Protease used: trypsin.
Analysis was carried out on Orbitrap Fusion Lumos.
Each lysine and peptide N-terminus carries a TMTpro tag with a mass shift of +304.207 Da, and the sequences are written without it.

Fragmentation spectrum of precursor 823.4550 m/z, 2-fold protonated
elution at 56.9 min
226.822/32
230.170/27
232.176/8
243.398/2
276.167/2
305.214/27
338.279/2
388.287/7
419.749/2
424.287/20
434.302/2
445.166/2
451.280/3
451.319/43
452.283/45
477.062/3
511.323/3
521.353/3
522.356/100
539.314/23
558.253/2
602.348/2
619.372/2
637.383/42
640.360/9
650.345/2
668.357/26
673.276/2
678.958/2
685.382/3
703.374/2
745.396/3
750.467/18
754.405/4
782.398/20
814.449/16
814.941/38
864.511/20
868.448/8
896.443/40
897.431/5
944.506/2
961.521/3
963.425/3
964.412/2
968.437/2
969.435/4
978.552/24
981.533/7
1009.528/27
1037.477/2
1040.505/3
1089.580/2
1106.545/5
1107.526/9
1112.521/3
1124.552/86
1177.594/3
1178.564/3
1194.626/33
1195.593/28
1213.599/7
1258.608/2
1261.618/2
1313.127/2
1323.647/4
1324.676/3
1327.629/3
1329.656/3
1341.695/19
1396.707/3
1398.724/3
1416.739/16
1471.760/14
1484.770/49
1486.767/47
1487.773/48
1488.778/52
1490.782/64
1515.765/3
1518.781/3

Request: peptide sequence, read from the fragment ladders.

In neutral form, the 2+ precursor at m/z 823.4550 has a mass of 1644.895 Da.

Beginning at water plus a proton (19.018), read the y ions from the C-terminus:
y1 451.319: +432.301 = K(+304.21)
y2 522.356: +71.037 = A
y3 637.383: +115.027 = D
y4 750.467: +113.084 = L/I
y5 864.511: +114.044 = N
y6 978.552: +114.041 = N
y8 1194.626: +216.074 = a gap consistent with C + L/I, or D + T, or E + S
Whole peptide (MH+) minus the last y ion: 451.28 = F with the terminal +304.21

From a start of one proton (1.007), the b ions read from the N-terminal end:
b1 452.283: +451.276 = F with the terminal +304.21
b2 539.314: +87.031 = S
b3 668.357: +129.043 = E
b4 782.398: +114.041 = N
b5 896.443: +114.045 = N
b6 1009.528: +113.085 = L/I
b7 1124.552: +115.024 = D
b8 1195.593: +71.041 = A
Remaining mass between the last b ion and MH+ - H2O: 432.30 = K(+304.21)

Sequence matched: FSENNLDAK (theoretical mass 1644.897 Da). The ladders do not distinguish L from I.

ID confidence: very high, 99%
Fragment ions:
mz,ion
451.319,y1
522.356,y2
637.383,y3
750.467,y4
864.511,y5
978.552,y6
1194.626,y8
452.283,b1
539.314,b2
668.357,b3
782.398,b4
896.443,b5
1009.528,b6
1124.552,b7
1195.593,b8
619.372,y3-H2O
961.521,y6-NH3
1089.580,y7-H2O
650.345,b3-H2O
1106.545,b7-H2O
1107.526,b7-NH3
1178.564,b8-NH3
424.287,a1
511.323,a2
640.360,a3
754.405,a4
868.448,a5
981.533,a6
814.449,p-H2O++
814.941,p-NH3++
445.166,int. SENN
305.214,whole tag